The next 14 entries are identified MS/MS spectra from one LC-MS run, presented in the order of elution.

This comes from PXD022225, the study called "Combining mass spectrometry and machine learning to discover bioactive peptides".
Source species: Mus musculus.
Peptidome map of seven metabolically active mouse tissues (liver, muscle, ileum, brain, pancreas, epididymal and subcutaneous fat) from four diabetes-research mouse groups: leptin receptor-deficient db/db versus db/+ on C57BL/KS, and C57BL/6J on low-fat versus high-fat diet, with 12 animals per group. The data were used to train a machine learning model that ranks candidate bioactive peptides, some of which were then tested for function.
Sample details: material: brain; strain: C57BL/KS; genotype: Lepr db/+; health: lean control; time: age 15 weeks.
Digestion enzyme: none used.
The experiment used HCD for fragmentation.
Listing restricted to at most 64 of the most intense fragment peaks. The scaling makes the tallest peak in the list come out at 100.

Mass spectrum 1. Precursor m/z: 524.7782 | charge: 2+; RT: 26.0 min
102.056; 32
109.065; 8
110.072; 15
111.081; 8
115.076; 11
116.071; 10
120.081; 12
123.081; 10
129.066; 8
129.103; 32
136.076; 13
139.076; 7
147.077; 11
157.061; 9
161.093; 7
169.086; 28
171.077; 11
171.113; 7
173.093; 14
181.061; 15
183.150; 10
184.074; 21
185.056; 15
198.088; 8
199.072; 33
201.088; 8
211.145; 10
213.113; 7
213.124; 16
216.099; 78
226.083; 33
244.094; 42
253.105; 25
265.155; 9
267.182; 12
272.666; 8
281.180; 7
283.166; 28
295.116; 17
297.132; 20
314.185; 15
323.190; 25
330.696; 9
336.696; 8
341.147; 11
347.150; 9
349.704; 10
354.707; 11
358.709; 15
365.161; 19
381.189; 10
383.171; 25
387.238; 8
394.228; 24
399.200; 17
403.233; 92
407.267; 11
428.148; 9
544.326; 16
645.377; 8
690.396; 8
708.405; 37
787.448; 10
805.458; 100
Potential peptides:
- NEPPLVHTAA: 0.90
Molecular formula: C46H73N13O15
Monoisotopic mass: 1047.5349 Da
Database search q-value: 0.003
Order not fixed by the main ion series: N1-E2, P4-V6, H7-T8
Ion assignments:
y2: 161.093
y4: 399.200
y7: 708.405
y7++: 354.707
y8: 805.458
y8++: 403.233
b2: 244.094
b3: 341.147
y4-H2O: 381.189
y7-H2O: 690.396
y8-H2O: 787.448
y8-H2O++: 394.228
b2-H2O: 226.083
a2: 216.099
internal TA: 173.093
internal PL-CO: 183.150
internal PL: 211.145
internal PPLV: 407.267
internal PPLVH: 544.326
internal PPLVHT: 645.377
imm(E): 102.056
imm(H): 110.072

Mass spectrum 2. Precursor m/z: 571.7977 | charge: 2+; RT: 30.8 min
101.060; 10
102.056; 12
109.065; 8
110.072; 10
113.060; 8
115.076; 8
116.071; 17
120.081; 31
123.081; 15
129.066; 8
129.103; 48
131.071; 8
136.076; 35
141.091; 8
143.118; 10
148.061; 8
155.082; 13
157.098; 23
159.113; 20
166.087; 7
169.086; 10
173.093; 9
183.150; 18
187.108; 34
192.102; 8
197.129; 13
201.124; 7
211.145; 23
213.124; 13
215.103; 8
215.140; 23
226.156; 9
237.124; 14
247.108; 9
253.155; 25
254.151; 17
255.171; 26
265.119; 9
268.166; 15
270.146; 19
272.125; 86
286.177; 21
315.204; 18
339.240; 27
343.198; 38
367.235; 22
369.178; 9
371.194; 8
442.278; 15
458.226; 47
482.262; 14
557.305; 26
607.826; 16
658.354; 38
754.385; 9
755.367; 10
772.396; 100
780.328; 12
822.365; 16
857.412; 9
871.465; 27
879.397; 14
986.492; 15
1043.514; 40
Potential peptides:
- VGDVNTDRPGL: 0.99
Molecular formula: C47H79N15O18
Monoisotopic mass: 1141.5728 Da
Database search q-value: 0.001
Order not fixed by the main ion series: P9-L11
Ion assignments:
y3: 286.177
y4: 442.278
y5: 557.305
y6: 658.354
y7: 772.396
y8: 871.465
y9: 986.492
y10: 1043.514
b2: 157.098
b3: 272.125
b4: 371.194
b8: 857.412
y3-H2O: 268.166
y7-H2O: 754.385
y7-NH3: 755.367
a2: 129.103
a4: 343.198

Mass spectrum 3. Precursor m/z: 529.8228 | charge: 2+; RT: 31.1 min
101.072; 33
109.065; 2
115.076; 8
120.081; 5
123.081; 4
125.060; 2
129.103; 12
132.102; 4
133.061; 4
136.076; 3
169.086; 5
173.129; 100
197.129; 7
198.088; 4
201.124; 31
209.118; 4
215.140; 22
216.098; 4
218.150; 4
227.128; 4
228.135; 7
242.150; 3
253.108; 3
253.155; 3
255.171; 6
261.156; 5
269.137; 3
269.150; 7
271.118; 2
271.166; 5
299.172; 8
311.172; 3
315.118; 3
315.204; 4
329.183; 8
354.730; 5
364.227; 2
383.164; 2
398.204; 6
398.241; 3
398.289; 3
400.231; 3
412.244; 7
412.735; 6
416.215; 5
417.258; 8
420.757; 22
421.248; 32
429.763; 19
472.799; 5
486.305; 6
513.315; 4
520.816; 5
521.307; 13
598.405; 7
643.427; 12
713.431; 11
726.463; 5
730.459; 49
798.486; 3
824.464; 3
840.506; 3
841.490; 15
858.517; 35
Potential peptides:
- SLQSILRKN: 0.99
Molecular formula: C45H83N15O14
Monoisotopic mass: 1057.6244 Da
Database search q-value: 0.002
Order not fixed by the main ion series: none
Ion assignments:
y1: 133.061
y2: 261.156
y3: 417.258
y5: 643.427
y6: 730.459
y7: 858.517
y7++: 429.763
y8++: 486.305
b2: 201.124
b3: 329.183
b4: 416.215
b7: 798.486
y3-NH3: 400.231
y4-NH3: 513.315
y6-NH3: 713.431
y7-H2O: 840.506
y7-NH3: 841.490
y7-H2O++: 420.757
y7-NH3++: 421.248
b3-H2O: 311.172
b4-H2O: 398.204
a2: 173.129
prec-H2O++: 520.816
prec-NH3++: 521.307
internal QS-H2O: 198.088
internal QS: 216.098
internal LQ: 242.150
internal LRK: 398.289
imm(Q): 101.072

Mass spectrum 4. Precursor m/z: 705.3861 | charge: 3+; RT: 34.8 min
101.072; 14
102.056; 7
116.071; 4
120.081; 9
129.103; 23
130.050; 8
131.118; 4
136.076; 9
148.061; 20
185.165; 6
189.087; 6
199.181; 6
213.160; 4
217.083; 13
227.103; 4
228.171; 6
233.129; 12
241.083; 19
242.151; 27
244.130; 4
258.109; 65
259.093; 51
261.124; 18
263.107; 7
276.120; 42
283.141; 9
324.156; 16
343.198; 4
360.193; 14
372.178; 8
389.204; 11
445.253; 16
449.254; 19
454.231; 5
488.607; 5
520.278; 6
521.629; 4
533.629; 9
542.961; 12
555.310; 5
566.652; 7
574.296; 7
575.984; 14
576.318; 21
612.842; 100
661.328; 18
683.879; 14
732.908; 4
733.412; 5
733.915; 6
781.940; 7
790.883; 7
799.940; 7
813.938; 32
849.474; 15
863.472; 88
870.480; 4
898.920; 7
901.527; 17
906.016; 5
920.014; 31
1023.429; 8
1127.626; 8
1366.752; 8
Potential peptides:
- VKDKAGPHKEIYPYVIQE: 0.90
Molecular formula: C98H152N24O28
Monoisotopic mass: 2113.1208 Da
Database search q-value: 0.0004
Order not fixed by the main ion series: V1-K2, K4-Y12, P13-Y14
Ion assignments:
y1: 148.061
y2: 276.120
y3: 389.204
b2: 228.171
b3: 343.198
b12: 1366.752
b12++: 683.879
b14++: 813.938
b15++: 863.472
b16++: 920.014
y1-H2O: 130.050
y2-H2O: 258.109
y2-NH3: 259.093
y3-NH3: 372.178
internal VI-CO: 185.165
internal VI: 213.160
internal YP-CO: 233.129
internal IQ: 242.151
internal KD: 244.130
internal YP: 261.124
internal PYV: 360.193
imm(Q): 101.072
imm(E): 102.056
imm(Y): 136.076

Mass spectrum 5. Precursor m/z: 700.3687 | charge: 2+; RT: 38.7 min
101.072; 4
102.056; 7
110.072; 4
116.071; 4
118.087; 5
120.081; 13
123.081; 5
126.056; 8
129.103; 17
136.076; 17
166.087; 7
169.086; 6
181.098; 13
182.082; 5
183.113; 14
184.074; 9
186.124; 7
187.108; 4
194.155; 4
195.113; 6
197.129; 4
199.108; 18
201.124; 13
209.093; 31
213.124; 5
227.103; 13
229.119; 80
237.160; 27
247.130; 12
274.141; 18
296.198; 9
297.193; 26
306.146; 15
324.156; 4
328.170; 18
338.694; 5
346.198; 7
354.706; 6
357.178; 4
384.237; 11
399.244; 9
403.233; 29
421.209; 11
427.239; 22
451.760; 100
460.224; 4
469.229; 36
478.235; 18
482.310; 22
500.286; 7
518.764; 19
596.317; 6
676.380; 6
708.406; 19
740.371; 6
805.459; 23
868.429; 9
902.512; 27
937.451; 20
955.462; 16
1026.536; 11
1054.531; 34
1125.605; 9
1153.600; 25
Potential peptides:
- RINPDGSQSVVEV: 0.99
Molecular formula: C58H98N18O22
Monoisotopic mass: 1398.7103 Da
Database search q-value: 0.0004
Order not fixed by the main ion series: R1-N3, P4-D5, G6-S7
Ion assignments:
y1: 118.087
y2: 247.130
y3: 346.198
b3: 384.237
b5: 596.317
b7: 740.371
b8: 868.429
b9: 955.462
b9++: 478.235
b10: 1054.531
b11: 1153.600
y2-H2O: 229.119
b9-H2O: 937.451
b9-H2O++: 469.229
b10-H2O++: 518.764
a10: 1026.536
a11: 1125.605
imm(Q): 101.072
imm(E): 102.056

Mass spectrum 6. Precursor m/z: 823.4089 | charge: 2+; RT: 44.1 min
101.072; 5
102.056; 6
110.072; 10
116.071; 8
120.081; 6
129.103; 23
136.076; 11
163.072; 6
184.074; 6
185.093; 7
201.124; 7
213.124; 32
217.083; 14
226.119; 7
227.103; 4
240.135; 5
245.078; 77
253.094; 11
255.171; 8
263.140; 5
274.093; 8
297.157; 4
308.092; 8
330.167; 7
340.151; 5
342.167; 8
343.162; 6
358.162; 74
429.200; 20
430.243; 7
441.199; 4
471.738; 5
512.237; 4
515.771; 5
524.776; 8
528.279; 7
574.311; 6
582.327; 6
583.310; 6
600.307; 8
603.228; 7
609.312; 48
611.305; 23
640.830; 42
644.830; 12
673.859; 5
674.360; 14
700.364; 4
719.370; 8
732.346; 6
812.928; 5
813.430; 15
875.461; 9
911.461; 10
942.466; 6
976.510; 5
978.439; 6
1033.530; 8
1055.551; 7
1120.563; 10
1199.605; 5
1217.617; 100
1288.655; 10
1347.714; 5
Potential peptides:
- DELAPSGTGVSREALSG: 0.99
Molecular formula: C67H112N20O28
Monoisotopic mass: 1644.7955 Da
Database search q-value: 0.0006
Order not fixed by the main ion series: D1-E2, G9-V10, S11-L15, S16-G17
Ion assignments:
y2: 163.072
y7: 719.370
y9: 875.461
y10: 976.510
y11: 1033.530
y12: 1120.563
y13: 1217.617
y13++: 609.312
y14: 1288.655
y14++: 644.830
b2: 245.078
b3: 358.162
b4: 429.200
y13-H2O: 1199.605
y13-H2O++: 600.307
b3-H2O: 340.151
a2: 217.083
a3: 330.167
internal PS: 185.093
internal LS: 201.124
internal PSGT: 343.162
imm(E): 102.056

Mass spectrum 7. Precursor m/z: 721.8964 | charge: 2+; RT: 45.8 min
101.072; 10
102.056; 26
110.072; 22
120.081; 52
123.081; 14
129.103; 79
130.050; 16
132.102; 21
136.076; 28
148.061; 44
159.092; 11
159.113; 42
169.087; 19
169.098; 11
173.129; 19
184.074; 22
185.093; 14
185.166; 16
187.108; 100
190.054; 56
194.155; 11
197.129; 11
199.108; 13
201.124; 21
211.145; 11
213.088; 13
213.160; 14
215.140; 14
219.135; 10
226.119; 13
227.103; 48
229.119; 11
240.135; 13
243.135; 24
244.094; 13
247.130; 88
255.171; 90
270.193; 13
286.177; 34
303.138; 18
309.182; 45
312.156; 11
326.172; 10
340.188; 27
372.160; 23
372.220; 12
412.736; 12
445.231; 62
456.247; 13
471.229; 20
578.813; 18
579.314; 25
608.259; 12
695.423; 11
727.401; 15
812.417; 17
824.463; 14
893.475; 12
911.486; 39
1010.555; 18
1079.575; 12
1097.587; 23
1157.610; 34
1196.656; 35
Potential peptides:
- SVVPSPKVSDTVVE: 0.90
Molecular formula: C63H107N15O23
Monoisotopic mass: 1441.7664 Da
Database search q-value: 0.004
Order not fixed by the main ion series: S1-V2, P4-T11
Ion assignments:
y1: 148.061
y2: 247.130
y11: 1157.610
y11++: 579.314
b2: 187.108
b3: 286.177
b11: 1097.587
b12: 1196.656
y1-H2O: 130.050
y2-H2O: 229.119
b2-H2O: 169.098
b11-H2O: 1079.575
a2: 159.113
imm(E): 102.056

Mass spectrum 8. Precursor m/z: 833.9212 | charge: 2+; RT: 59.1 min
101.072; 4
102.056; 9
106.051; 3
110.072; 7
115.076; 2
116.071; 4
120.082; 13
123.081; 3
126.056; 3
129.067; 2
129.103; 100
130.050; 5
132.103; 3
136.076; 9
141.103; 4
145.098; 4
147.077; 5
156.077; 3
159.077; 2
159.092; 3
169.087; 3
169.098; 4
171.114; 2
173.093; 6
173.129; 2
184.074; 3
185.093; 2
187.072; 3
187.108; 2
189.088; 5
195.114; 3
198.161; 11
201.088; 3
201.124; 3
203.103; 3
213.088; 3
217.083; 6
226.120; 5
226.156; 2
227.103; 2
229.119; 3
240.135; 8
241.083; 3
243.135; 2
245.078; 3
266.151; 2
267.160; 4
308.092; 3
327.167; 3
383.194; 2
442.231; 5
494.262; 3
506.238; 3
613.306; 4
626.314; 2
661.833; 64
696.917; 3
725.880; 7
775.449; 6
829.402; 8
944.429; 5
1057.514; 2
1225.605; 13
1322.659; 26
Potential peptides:
- SEKPPAIDWAYYRA: 0.90
Molecular formula: C78H111N19O22
Monoisotopic mass: 1665.8151 Da
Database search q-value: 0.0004
Order not fixed by the main ion series: S1-E2, P5-A6, W9-A14
Ion assignments:
y6: 829.402
y7: 944.429
y8: 1057.514
y10: 1225.605
y10++: 613.306
y11: 1322.659
y11++: 661.833
y12++: 725.880
b2: 217.083
b4: 442.231
b3-H2O: 327.167
a2: 189.088
internal PPA: 266.151
internal PPAID: 494.262
imm(E): 102.056
imm(Y): 136.076
imm(W): 159.092

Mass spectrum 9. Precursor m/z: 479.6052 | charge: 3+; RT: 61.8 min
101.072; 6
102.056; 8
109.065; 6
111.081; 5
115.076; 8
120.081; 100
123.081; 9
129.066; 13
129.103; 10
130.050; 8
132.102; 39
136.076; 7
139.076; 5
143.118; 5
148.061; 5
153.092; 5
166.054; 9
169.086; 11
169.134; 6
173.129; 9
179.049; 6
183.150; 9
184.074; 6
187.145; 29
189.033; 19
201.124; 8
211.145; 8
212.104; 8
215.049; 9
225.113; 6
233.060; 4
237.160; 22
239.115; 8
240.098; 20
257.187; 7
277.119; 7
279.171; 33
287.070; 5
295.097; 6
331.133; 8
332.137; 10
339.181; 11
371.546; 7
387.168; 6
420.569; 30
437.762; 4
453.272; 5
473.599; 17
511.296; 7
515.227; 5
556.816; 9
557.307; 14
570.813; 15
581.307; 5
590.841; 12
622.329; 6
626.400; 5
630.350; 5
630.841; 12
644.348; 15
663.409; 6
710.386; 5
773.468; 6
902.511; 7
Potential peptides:
- QQFEEKRLVFL: 0.90
Molecular formula: C67H105N17O18
Monoisotopic mass: 1435.7823 Da
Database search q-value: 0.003
Order not fixed by the main ion series: F3-V9
Ion assignments:
y1: 132.102
y2: 279.171
y9++: 590.841
b2-H2O: 239.115
b2-NH3: 240.098
b3-NH3: 387.168
b4-H2O: 515.227
b9-H2O++: 570.813
b10-H2O++: 644.348
a1: 101.072
prec-H2O+++: 473.599
imm(E): 102.056
imm(F): 120.081

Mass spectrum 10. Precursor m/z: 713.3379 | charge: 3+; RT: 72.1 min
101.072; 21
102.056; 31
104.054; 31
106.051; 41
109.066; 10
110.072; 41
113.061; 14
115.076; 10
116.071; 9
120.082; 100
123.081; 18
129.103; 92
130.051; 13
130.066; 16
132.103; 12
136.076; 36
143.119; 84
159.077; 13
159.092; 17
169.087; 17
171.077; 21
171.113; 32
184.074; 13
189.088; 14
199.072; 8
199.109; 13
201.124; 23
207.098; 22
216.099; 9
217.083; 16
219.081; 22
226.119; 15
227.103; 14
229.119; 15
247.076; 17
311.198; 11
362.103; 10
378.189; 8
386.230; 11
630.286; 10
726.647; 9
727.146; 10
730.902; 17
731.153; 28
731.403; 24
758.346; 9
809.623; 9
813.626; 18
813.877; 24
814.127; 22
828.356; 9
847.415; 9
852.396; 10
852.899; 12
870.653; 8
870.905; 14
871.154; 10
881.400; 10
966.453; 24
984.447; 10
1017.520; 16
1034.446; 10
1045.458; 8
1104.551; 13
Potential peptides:
- AVFLRDWESPYSHDLDTS: 0.90
Molecular formula: C96H136N24O32
Monoisotopic mass: 2136.9752 Da
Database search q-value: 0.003
Order not fixed by the main ion series: A1-V2, F3-E8, P10-D14, L15-D16
Ion assignments:
y1: 106.051
y2: 207.098
y9: 1034.446
y16++: 984.447
b2: 171.113
b8: 1017.520
b9: 1104.551
b14++: 852.396
b16++: 966.453
y2-H2O: 189.088
a2: 143.119
imm(E): 102.056
imm(H): 110.072
imm(F): 120.082
imm(Y): 136.076
imm(W): 159.092
b14++ iso1: 852.899

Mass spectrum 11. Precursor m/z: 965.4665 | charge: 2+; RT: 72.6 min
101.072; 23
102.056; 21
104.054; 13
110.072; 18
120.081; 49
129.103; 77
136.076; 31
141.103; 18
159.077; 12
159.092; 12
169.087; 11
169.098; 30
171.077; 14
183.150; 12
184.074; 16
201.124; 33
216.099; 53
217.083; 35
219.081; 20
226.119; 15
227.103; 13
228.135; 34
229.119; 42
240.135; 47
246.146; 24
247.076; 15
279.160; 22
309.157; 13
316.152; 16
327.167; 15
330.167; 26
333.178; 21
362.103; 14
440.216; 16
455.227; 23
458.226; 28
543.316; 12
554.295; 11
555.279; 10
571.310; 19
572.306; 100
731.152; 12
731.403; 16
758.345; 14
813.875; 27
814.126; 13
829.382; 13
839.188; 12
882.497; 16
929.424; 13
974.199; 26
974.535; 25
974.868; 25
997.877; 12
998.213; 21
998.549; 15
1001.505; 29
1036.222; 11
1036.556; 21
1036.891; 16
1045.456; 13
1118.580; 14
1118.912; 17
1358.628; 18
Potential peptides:
- SEIAGIENDPGFGAPAASQV: 0.90
Molecular formula: C83H128N22O31
Monoisotopic mass: 1928.9116 Da
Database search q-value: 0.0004
Order not fixed by the main ion series: S1-E2, A4-G5, E7-D9, P10-A14, P15-A17, Q19-V20
Ion assignments:
y2: 246.146
y3: 333.178
y6: 572.306
y11: 1001.505
b2: 217.083
b3: 330.167
b5: 458.226
b6: 571.310
b9: 929.424
b14: 1358.628
y2-H2O: 228.135
y2-NH3: 229.119
y3-NH3: 316.152
y6-H2O: 554.295
y6-NH3: 555.279
b5-H2O: 440.216
a6: 543.316
internal GAP: 226.119
internal APA: 240.135
internal PAAS: 327.167
internal PAASQ: 455.227
imm(Q): 101.072
imm(E): 102.056
imm(F): 120.081

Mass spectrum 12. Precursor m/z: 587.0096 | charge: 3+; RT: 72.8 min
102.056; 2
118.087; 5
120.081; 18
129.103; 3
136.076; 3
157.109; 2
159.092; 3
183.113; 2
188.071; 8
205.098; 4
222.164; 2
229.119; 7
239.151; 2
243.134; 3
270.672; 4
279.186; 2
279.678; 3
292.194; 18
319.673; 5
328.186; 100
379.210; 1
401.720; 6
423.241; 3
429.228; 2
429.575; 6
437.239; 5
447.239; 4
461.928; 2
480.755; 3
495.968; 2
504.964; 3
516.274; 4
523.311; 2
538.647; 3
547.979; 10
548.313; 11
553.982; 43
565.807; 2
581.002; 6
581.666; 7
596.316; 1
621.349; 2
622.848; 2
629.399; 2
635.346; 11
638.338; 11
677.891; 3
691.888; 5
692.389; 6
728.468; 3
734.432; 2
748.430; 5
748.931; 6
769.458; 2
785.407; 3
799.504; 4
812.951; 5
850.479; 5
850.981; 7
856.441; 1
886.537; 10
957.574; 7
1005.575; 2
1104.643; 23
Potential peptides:
- RRLNDFASAVRILEV: 0.99
Molecular formula: C77H131N25O22
Monoisotopic mass: 1757.9901 Da
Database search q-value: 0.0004
Order not fixed by the main ion series: L3-N4, R11-E14
Ion assignments:
y1: 118.087
y5: 629.399
y6: 728.468
y7: 799.504
y8: 886.537
y9: 957.574
y10: 1104.643
b2++: 157.109
b4++: 270.672
b5++: 328.186
b6++: 401.720
b7++: 437.239
b8++: 480.755
b9++: 516.274
b10++: 565.807
y2-H2O: 229.119
b4-NH3: 523.311
b5-NH3: 638.338
b5-NH3++: 319.673
b6-NH3: 785.407
b7-NH3: 856.441
b11-NH3++: 635.346
b12-NH3++: 691.888
b13-NH3++: 748.430
b14-NH3++: 812.951
prec-H2O+++: 581.002
internal LE: 243.134
imm(E): 102.056
imm(F): 120.081
b12-NH3++ iso1: 692.389
b13-NH3++ iso1: 748.931

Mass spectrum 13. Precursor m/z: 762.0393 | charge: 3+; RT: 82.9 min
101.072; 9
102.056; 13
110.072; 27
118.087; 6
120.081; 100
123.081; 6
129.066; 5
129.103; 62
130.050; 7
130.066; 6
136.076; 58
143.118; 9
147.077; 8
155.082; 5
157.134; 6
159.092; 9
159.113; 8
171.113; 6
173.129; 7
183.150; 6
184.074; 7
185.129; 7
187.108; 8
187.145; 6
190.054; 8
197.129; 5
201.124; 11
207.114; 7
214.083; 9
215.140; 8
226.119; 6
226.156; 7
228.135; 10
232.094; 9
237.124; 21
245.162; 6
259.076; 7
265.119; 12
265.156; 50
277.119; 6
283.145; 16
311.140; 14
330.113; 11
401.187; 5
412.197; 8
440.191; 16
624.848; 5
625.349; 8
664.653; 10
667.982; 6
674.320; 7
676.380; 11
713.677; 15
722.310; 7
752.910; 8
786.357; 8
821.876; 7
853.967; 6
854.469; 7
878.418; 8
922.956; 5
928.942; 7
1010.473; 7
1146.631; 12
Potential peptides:
- SSGAHGEEGSARMWKALTYFV: 0.90
Molecular formula: C101H150N28O31S
Monoisotopic mass: 2283.0743 Da
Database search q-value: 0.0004
Order not fixed by the main ion series: S1-G3, A4-H5, G6-W14
Ion assignments:
y1: 118.087
y2: 265.156
y16++: 922.956
b3: 232.094
b5: 440.191
b14++: 722.310
b15++: 786.357
b16++: 821.876
b17++: 878.418
b18++: 928.942
b19++: 1010.473
b3-H2O: 214.083
a2: 147.077
a5: 412.197
internal GA-CO: 101.072
internal GA: 129.066
internal AL-CO: 157.134
internal AL: 185.129
internal LT-CO: 187.145
internal LT-H2O: 197.129
internal LT: 215.140
internal TY-CO: 237.124
internal TY: 265.119
internal YF-CO: 283.145
internal YF: 311.140
imm(E): 102.056
imm(H): 110.072
imm(F): 120.081
imm(Y): 136.076
imm(W): 159.092

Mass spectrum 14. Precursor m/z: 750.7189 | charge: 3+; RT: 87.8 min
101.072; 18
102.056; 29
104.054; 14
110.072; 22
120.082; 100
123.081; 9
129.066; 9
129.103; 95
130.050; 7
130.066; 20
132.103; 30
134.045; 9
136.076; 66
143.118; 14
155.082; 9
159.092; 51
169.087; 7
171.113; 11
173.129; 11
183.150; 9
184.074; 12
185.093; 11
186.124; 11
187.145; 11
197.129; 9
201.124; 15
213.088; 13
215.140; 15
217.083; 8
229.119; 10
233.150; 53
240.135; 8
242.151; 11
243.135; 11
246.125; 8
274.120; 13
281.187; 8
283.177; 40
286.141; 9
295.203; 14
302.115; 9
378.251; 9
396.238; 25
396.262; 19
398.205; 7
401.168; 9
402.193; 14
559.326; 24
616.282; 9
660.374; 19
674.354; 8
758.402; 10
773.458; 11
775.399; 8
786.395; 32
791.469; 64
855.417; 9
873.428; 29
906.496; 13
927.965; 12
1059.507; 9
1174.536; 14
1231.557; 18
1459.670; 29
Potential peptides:
- MNRPSSISWDGLDPGKLYTL: 0.99
Molecular formula: C100H156N26O31S
Monoisotopic mass: 2249.1151 Da
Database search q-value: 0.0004
Order not fixed by the main ion series: M1-R3, P4-I7, P14-L17
Ion assignments:
y1: 132.103
y2: 233.150
y7: 791.469
y7++: 396.238
y8: 906.496
b3: 402.193
b7: 786.395
b8: 873.428
b9: 1059.507
b10: 1174.536
b11: 1231.557
b11++: 616.282
b13: 1459.670
b17++: 927.965
y2-H2O: 215.140
y7-H2O: 773.458
b8-H2O: 855.417
a7: 758.402
internal GL-CO: 143.118
internal PG: 155.082
internal GL: 171.113
internal SI-CO: 173.129
internal PS: 185.093
internal GK: 186.124
internal SI: 201.124
internal DP: 213.088
internal LD: 229.119
internal SW-CO: 246.125
internal SW: 274.120
internal PGK: 283.177
internal DGL: 286.141
internal WD: 302.115
internal PGKL: 396.262
internal DPGK: 398.205
internal DGLD: 401.168
internal PGKLY: 559.326
internal PGKLYT: 660.374
imm(M): 104.054
imm(Y): 136.076
imm(W): 159.092